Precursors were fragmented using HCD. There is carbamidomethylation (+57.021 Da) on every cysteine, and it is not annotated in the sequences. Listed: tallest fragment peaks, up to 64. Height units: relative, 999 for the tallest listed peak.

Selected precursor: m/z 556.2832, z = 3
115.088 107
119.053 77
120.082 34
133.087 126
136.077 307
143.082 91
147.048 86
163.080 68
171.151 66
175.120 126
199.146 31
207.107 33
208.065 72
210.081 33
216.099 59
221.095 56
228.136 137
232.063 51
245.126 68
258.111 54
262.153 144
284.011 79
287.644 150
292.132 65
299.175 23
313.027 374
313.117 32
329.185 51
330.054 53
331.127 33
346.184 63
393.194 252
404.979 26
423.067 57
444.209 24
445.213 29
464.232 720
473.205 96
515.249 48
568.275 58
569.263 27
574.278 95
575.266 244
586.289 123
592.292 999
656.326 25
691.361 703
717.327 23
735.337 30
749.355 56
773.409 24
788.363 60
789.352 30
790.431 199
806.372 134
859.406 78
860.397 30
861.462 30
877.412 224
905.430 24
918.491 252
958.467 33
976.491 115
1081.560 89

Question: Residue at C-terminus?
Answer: R = arginine.

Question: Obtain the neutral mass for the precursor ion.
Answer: M = (m/z − 1.00728) × 3 = 1665.828 Da.

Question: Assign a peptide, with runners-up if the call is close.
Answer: AWSQLYGAVVQAMSR
Estimated probability: 90%

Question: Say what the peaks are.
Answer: 136.077 is imm Y | 171.151 is internal-VV-28 | 175.120 is y1 | 199.146 is internal-VV | 216.099 is internal-SQ | 221.095 is internal-YG | 228.136 is internal-VQ | 245.126 is y2-17 | 262.153 is y2 | 287.644 is y5-18(2+) | 292.132 is internal-YGA | 299.175 is internal-VQA | 329.185 is internal-SQL | 346.184 is y6(2+) | 393.194 is y3 | 464.232 is y4 | 574.278 is y5-18 | 575.266 is y5-17 | 592.292 is y5 | 691.361 is y6 | 773.409 is y7-17 | 790.431 is y7 | 859.406 is b8-18 | 860.397 is b8-17 | 861.462 is y8 | 918.491 is y9 | 976.491 is b9 | 1081.560 is y10

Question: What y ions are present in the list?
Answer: y1, y2, y3, y4, y5, y6, y7, y8, y9 and y10.

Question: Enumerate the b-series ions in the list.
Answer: b9.

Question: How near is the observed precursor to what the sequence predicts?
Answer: The m/z calculates to 556.2838, so the error is -1.2 ppm.

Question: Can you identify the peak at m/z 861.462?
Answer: m/z 861.462 corresponds to y8, i.e. the last 8 residues (AVVQAMSR), charge 1+.